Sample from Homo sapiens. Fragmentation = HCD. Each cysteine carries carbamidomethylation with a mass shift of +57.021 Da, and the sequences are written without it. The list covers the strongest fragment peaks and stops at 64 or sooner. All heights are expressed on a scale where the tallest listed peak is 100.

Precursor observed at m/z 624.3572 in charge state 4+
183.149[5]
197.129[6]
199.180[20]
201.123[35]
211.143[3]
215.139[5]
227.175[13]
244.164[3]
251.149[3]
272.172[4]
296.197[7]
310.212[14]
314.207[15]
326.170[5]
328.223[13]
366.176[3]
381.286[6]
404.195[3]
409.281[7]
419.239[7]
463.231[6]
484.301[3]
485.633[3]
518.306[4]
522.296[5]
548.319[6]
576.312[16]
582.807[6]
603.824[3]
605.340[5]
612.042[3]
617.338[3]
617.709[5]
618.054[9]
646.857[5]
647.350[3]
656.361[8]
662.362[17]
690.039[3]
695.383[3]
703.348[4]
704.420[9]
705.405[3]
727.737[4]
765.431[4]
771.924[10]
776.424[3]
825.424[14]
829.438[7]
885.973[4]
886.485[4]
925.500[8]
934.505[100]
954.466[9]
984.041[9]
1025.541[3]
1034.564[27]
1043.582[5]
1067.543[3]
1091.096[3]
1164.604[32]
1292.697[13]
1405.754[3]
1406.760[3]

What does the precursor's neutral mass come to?
Using (m/z − 1.00728) × 4, the mass is 2493.400 Da.

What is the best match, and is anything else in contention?
SILLTVPLDHLKPLEYGSVFPR [99%]

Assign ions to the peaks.
183.149  internal-PL-CO
197.129  internal-VP
199.180  internal-IL-CO
201.123  b2
211.143  internal-PL
215.139  internal-LT
227.175  internal-IL
251.149  internal-HL
272.172  y2
296.197  b3-H2O
310.212  internal-VPL
314.207  b3
326.170  internal-PLD
328.223  internal-LLT
366.176  internal-LDH
409.281  b4-H2O
419.239  y3
463.231  internal-PLDH
518.306  y4
576.312  internal-PLDHL
582.807  y10 2+
605.340  y5
646.857  y11 2+
656.361  y17 3+
662.362  y6
690.039  y18 3+
727.737  y19 3+
765.431  y20 3+
771.924  y13 2+
825.424  y7
829.438  y14 2+
885.973  y15 2+
925.500  y16-H2O 2+
934.505  y16 2+
954.466  y8
984.041  y17 2+
1034.564  y18 2+
1067.543  y9
1091.096  y19 2+
1164.604  y10
1292.697  y11